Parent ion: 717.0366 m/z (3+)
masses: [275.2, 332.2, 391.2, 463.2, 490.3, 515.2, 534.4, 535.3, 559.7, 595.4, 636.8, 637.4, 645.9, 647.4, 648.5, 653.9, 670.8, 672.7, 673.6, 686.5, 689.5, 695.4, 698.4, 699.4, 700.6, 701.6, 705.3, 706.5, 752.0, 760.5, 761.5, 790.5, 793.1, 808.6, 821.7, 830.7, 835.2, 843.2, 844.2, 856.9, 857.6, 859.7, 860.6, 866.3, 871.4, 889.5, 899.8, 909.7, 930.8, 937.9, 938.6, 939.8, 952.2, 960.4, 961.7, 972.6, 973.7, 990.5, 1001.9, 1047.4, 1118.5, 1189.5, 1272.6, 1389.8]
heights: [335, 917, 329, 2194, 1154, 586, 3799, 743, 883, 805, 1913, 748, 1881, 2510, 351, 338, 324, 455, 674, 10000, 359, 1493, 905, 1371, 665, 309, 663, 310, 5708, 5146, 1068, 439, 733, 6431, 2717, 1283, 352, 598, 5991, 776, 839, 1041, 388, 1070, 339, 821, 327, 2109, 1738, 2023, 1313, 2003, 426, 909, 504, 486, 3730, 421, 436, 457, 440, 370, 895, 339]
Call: N(deam)GVFAGGDAVTGAATVILAMGAGK (prob. 95%)
Elemental formula: C93H153N25O31S
Monoisotopic mass: 2148.0885 Da
Error: -0.2 ppm
Backbone bonds with an ion: 17 of 23
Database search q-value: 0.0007
Protein's organism: Butyrivibrio fibrisolvens
Order not shown by the fragments: N1-V3, G6-A9, G23-K24
Fragment ions: y3 275.2, y4 332.2, y5 463.2, b5 490.3, y6 534.4, y6 M+1 535.3, b13^2+ 559.7, b14^2+ 595.4, b15^2+ 645.9, y7 647.4, y7 M+1 648.5, b16-H2O^2+ 686.5, b16^2+ 695.4, b17^2+ 752.0, y8 760.5, y8 M+1 761.5, b9 790.5, y18-H2O^2+ 793.1, b18^2+ 808.6, y19-H2O^2+ 821.7, y19^2+ 830.7, b19^2+ 844.2, y9 859.7, y9 M+1 860.6, y20^2+ 866.3, b10-H2O 871.4, b10 889.5, b20^2+ 909.7, y21-H2O^2+ 930.8, b21^2+ 937.9, y21^2+ 939.8, b22^2+ 973.7, b11 990.5, b12 1047.4, b13 1118.5, b14 1189.5, b15-H2O 1272.6, b16 1389.8

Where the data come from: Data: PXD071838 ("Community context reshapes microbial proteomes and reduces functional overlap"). Seven gut bacterial species were grown in YCFA medium with wheat straw fiber or fructose as single cultures, pairwise cultures and four-member consortia to test how community partners reshape each species' proteome. Cell pellets and culture supernatants were profiled by GeLC-MS/MS or fractionated shotgun proteomics. Proteolysis: trypsin. Ions fragmented via CID. Fragments were measured at unit resolution, so match them within 0.5 m/z.